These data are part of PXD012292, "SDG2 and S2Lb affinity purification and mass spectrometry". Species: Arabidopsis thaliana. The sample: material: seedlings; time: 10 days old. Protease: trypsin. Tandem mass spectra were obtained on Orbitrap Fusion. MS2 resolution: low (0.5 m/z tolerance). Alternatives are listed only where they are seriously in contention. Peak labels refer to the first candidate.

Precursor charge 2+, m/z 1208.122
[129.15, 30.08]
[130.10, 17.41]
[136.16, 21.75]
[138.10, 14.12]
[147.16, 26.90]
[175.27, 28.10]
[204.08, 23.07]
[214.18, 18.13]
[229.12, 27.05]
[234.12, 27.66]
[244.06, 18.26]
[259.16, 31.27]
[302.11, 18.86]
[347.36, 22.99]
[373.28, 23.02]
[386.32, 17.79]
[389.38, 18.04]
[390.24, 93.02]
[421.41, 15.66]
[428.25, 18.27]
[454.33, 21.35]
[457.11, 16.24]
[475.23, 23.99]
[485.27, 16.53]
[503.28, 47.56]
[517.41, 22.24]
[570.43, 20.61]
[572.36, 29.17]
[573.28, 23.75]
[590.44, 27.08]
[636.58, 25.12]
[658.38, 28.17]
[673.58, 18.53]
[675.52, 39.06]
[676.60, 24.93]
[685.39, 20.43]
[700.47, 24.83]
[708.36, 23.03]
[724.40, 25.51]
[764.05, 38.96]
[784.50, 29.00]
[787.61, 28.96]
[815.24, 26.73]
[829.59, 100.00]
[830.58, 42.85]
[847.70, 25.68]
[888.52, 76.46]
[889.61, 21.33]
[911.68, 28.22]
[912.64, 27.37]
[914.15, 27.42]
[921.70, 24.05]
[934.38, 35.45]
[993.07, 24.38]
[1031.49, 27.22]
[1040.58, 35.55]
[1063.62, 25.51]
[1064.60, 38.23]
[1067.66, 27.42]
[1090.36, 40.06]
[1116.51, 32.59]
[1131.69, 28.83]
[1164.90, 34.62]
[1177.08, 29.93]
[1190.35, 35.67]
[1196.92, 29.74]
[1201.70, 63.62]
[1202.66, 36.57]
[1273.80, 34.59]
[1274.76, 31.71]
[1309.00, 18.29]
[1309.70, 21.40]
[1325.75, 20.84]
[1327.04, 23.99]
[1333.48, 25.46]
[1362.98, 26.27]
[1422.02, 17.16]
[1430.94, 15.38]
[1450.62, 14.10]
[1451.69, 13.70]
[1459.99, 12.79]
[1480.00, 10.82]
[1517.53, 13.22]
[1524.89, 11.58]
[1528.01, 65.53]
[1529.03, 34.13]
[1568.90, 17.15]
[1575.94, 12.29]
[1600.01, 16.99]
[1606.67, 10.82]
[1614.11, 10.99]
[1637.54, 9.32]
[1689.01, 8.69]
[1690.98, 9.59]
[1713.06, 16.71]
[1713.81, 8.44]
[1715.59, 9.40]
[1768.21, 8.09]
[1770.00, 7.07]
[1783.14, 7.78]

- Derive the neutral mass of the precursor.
  2414.229 Da, the result of (m/z minus 1.00728) times 2.

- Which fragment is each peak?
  {"y8": 829.59, "b3": 390.24, "b8": 888.52, "y15": 1528.01, "y12": 1201.70, "b4": 503.28, "y8 isotope": 830.58, "y12 isotope": 1202.66, "y15 isotope": 1529.03, "y1-H2O": 129.15, "b5-H2O": 572.36, "y2": 234.12, "b5": 590.44, "y1": 147.16, "y4 or a4": 475.23, "y3": 347.36, "b8 isotope": 889.61, "y5-H2O": 570.43, "b6-H2O": 685.39, "b15-H2O": 1568.90, "y17": 1713.06, "b4-H2O": 485.27, "y14": 1430.94}

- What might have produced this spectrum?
  [Acetyl]-M[Oxidation]EALSINAPTQASTLPSGLQISK
Confidence: high, 99%

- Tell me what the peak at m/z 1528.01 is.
  It is y15 at m/z 1528.01: the last 15 residues (PTQASTLPSGLQISK), charge 1+.

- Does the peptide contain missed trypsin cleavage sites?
  No missed cleavages.

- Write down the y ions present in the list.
  y1, y2, y3, y8, y12, y14, y15 and y17.